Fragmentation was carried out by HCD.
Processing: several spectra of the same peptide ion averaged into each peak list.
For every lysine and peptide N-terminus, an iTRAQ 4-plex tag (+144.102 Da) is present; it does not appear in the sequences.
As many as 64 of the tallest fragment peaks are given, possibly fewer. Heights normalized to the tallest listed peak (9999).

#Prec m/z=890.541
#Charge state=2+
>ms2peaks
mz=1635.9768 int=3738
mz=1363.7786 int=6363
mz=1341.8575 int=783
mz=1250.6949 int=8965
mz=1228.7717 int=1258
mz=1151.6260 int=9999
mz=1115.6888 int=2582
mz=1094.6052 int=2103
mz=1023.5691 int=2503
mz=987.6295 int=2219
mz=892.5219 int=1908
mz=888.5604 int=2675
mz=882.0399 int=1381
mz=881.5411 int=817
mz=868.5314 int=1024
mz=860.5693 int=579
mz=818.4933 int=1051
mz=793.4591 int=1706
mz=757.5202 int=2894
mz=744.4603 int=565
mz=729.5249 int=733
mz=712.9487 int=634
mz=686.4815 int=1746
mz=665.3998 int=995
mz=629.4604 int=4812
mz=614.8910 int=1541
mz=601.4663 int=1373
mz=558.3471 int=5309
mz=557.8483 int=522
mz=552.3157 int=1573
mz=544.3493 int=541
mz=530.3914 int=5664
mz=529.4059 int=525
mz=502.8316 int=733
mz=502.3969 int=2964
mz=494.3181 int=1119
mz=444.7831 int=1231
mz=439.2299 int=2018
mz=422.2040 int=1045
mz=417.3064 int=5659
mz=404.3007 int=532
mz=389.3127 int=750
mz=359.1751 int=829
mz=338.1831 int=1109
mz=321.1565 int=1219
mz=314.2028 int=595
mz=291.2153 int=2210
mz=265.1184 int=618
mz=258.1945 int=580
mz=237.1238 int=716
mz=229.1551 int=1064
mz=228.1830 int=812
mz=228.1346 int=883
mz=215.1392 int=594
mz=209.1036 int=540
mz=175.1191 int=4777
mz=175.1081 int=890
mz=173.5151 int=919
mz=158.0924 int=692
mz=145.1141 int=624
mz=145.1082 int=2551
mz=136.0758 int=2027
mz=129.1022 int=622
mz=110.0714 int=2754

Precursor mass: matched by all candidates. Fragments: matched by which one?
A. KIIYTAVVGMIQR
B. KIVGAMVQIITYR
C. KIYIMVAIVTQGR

Final answer: B, KIVGAMVQIITYR.

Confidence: 99%
Ion assignments: 136.0758 imm(Y); 145.1082 tag ion; 158.0924 y1-17; 175.1191 y1; 215.1392 IT internal; 228.1346 VQ internal; 237.1238 TY-28 internal; 265.1184 TY internal; 321.1565 y2-17; 338.1831 y2; 359.1751 MVQ internal; 389.3127 a1; 417.3064 b1; 422.2040 y3-17; 439.2299 y3; 444.7831 b6^2+; 494.3181 b7^2+; 502.3969 a2; 530.3914 b2; 552.3157 y4; 558.3471 b8^2+; 601.4663 a3; 614.8910 b9^2+; 629.4604 b3; 665.3998 y5; 686.4815 b4; 712.9487 b11-18^2+; 729.5249 a5; 757.5202 b5; 793.4591 y6; 860.5693 a6; 881.5411 precursor-18^2+; 882.0399 precursor-18^2+ iso1; 888.5604 b6; 892.5219 y7; 987.6295 b7; 1023.5691 y8; 1094.6052 y9; 1115.6888 b8; 1151.6260 y10; 1228.7717 b9; 1250.6949 y11; 1341.8575 b10; 1363.7786 y12